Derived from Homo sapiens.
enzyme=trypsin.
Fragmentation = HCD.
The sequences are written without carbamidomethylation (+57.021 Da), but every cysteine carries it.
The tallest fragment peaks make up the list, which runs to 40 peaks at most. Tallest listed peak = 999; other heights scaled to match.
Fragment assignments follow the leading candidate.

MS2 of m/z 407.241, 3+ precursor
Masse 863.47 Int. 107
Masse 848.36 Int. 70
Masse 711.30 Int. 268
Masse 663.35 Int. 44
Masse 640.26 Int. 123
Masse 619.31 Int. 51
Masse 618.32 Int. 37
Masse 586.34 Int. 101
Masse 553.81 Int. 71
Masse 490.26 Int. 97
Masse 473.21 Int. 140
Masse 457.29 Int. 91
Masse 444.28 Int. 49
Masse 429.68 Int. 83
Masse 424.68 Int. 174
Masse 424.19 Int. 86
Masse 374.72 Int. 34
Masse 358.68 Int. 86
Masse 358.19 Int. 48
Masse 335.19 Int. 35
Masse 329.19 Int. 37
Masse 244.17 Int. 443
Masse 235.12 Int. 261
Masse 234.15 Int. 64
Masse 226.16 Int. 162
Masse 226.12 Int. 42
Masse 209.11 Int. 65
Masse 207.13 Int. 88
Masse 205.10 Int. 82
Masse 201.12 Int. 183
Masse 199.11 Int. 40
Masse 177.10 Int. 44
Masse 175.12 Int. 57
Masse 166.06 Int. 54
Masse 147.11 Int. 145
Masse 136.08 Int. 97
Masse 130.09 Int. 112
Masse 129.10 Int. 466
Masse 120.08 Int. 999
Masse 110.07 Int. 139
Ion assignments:
ion	m/z
y1 +K	147.11
y2 +P	244.17
y4 +SI	444.28
y9(2+)	553.81
b7	863.47
y1-H2O	129.10
y1-NH3	130.09
y2-H2O	226.16
immonium Y	136.08
Proposed sequence: IKKNEYSIPK
Match confidence: 99%
Other contenders: nothing close
Monoisotopic mass: 1218.6972 Da | Matched intensity: 31% | Residues the ladder does not order: K2-Y6